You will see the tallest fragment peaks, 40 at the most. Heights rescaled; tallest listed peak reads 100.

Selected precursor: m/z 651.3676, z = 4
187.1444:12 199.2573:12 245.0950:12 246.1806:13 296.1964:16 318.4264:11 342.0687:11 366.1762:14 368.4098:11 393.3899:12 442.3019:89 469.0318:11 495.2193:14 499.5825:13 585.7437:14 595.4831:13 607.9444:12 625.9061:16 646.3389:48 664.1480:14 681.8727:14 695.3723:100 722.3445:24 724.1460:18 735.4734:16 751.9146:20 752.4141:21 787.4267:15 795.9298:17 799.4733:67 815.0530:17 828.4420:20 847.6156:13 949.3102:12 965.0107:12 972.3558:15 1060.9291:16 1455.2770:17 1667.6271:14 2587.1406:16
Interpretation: DLHEGGIKLPTEVISTIM(ox)PLPVVK
Assignment confidence: very likely, 90%
Modifications: oxidation on M18; Calculated mass: 2601.4452 Da; Error: -1.5 ppm; Explained intensity: 49%; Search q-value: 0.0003
Explained peaks: [(245.0950, "M(ox)P internal"), (246.1806, "y2"), (296.1964, "PVV internal"), (366.1762, "b3"), (442.3019, "y4"), (495.2193, "b4"), (695.3723, "b13 2+"), (722.3445, "b7"), (735.4734, "y7-CH4SO"), (751.9146, "b14 2+"), (752.4141, "b14 2+ isotope"), (799.4733, "y7")]

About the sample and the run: Sample from Glycine max. The sample: material: seed (soy ingredient); extract: Tris-HCl urea DTT PVPP buffer, tryptic digest. Peptides were produced with trypsin as the protease. For these measurements the instrument was Q Exactive and fragmentation was done by HCD.